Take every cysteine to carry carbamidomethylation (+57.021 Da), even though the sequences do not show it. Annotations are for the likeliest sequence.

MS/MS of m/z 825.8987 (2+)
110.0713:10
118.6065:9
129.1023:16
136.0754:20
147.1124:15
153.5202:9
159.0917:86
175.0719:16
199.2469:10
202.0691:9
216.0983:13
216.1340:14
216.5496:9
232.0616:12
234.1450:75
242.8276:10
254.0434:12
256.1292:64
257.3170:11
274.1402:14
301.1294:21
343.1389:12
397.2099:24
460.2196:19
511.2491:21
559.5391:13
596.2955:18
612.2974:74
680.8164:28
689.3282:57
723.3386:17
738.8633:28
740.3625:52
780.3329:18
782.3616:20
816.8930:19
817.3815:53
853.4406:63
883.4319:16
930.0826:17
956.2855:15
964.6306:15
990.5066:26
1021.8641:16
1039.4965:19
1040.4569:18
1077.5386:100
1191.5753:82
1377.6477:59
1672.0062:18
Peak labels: 147.1124 is y1 +K, 234.1450 is y2 +S, 397.2099 is y3 +Y, 511.2491 is y4 +N, 612.2974 is y5 +T, 740.3625 is y6 +Q, 853.4406 is y7 +L, 990.5066 is y8 +H, 1077.5386 is y9 +S, 1191.5753 is y10 +N, 596.2955 is y10^2, 1377.6477 is y11 +W, 689.3282 is y11^2, 738.8633 is y12^2 +V, 175.0719 is b2 +SS, 274.1402 is b3 +V, 460.2196 is b4 +W, 1039.4965 is b9, 129.1023 is y1-18, 216.1340 is y2-18, 723.3386 is y6-17, 680.8164 is y11-17^2, 256.1292 is b3-18, 780.3329 is b7-18, 816.8930 is precursor-18^2, 817.3815 is precursor-17^2, 216.0983 is int(TN), 301.1294 is int(WN), 110.0713 is H immonium, 136.0754 is Y immonium, 159.0917 is W immonium
Likeliest peptide: SSVWNSHLQTNYSK (99%)
Modified residues: none; Elemental formula: C72H107N21O24; Error: +1.9 ppm; Matched intensity: 82%; Bond coverage: 12 of 13; Source protein: N-terminal EF-hand calcium-binding protein 1 (NECAB1, Q8N987); Location: 308-321; Taxon: Homo sapiens; Neutral mass: 1649.783 Da; Order not shown by the fragments: none

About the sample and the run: This sample is of Homo sapiens origin. Fragmentation method: HCD.